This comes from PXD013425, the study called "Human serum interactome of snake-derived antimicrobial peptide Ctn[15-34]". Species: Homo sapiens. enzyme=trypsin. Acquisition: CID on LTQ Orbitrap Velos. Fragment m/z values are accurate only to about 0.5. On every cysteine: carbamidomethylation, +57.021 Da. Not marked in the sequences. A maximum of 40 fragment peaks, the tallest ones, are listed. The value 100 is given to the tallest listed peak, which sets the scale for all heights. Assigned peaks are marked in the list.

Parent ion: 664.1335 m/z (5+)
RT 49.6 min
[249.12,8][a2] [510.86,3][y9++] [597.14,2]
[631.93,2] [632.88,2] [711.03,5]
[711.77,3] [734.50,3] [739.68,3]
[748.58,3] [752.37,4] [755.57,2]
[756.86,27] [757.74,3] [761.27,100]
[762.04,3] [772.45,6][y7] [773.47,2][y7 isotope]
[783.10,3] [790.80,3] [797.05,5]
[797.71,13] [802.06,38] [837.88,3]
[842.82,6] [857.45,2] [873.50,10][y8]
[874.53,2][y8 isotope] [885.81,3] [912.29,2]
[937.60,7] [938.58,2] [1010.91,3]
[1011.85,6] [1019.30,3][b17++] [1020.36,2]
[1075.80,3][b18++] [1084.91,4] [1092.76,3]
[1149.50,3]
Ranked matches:
- IYSLWEHSTKNHLQLEGLFFTNGEHTSK	90%
Elemental formula: C151H222N40O45
Monoisotopic mass: 3315.6313 Da
Precursor error: -0.0 ppm
Cleavages seen: 5 of 27
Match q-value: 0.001
Neutral mass: 3315.631 Da
Order not fixed by the main ion series: I1-G17, N22-K28